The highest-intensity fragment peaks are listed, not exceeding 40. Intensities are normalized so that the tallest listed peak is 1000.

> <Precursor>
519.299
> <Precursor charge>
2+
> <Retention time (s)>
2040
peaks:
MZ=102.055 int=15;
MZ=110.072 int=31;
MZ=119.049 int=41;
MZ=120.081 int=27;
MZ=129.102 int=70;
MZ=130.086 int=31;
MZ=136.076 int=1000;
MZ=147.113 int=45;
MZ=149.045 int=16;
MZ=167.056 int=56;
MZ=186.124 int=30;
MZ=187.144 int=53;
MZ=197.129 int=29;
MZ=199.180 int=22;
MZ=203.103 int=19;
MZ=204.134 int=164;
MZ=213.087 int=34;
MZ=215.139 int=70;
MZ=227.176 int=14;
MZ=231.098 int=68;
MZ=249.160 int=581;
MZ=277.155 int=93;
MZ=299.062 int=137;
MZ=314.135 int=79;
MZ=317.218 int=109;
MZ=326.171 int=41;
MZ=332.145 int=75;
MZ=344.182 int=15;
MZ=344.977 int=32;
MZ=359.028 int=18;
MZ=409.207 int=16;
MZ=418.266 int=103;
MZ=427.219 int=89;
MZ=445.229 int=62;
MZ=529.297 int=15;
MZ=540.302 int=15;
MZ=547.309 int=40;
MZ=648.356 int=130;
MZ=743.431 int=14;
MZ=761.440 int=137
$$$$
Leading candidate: YIITETLGK [0.99]
PTMs: none; Elemental formula: C48H80N10O15; Calculated mass: 1036.5805 Da; Matched intensity: 87%; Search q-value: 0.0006
Assigned peaks:
102.055 → imm. E
129.102 → y1-H2O
130.086 → y1-NH3
136.076 → imm. Y
147.113 → y1
186.124 → y2-H2O
187.144 → internal IT-CO
197.129 → internal IT-H2O
199.180 → internal II-CO
203.103 → internal TE-CO
204.134 → y2
213.087 → internal TE-H2O
215.139 → internal IT
227.176 → internal II
231.098 → internal TE
249.160 → a2
277.155 → b2
314.135 → internal TET-H2O
317.218 → y3
326.171 → internal ITE-H2O
332.145 → internal TET
344.182 → internal ITE
418.266 → y4
445.229 → internal ITET
529.297 → y5-H2O
547.309 → y5
648.356 → y6
743.431 → y7-H2O
761.440 → y7

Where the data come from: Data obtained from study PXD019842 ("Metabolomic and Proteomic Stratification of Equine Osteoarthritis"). Species: Equus caballus. Sample details: material: synovial fluid; extract: native (no depletion). Digest: trypsin. Data were collected on Q Exactive.